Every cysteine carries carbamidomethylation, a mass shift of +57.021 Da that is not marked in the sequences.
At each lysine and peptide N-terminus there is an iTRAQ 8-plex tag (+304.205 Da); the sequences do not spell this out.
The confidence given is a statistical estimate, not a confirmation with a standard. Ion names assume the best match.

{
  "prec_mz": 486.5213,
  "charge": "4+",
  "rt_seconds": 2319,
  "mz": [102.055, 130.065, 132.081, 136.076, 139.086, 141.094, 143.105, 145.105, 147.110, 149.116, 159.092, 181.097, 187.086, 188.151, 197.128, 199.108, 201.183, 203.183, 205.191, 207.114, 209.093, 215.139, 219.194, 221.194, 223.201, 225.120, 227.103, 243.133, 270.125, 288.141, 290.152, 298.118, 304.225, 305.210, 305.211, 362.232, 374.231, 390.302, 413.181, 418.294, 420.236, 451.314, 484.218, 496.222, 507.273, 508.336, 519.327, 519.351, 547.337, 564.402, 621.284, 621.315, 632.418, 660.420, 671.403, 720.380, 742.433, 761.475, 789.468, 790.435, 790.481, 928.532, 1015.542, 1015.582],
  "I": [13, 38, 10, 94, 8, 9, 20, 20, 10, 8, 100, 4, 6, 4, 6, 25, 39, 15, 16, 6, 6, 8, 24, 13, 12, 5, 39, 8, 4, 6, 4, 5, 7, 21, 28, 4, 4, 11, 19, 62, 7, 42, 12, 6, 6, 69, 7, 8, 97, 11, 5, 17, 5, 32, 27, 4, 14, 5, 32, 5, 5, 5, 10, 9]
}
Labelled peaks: {"451.314": "y1 +K", "508.336": "y2 +G", "671.403": "y3 +Y", "742.433": "y4 +A", "928.532": "y5 +W", "418.294": "b1 +L", "547.337": "b2 +E", "660.420": "b3 +I", "789.468": "b4 +E", "1015.542": "b6 +PE", "390.302": "a1", "519.351": "a2", "632.418": "a3", "199.108": "EP-CO internal", "209.093": "EP-H2O internal", "215.139": "EI-CO internal", "225.120": "EI-H2O internal", "227.103": "EP internal", "243.133": "EI internal", "413.181": "PEW internal", "484.218": "PEWA internal", "102.055": "imm E", "136.076": "imm Y", "159.092": "imm W", "305.211": "whole tag"}
Assignment: LEIEPEWAYGK
Est. probability: 0.99
Lower-ranked matches: none
Mods: only the fixed ones
Formula: C77[13C]14H139N19[15N]2O25
Calculated mass: 1942.0661 Da
Bond coverage: 9 of 10
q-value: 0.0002

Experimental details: organism=Felis catus. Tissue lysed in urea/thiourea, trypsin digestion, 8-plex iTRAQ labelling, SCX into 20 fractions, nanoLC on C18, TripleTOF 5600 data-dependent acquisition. Experimental condition: time: 7 days post-infection. Digestion of the proteins employed trypsin. The mass spectrometer used for acquisition was TripleTOF 5600.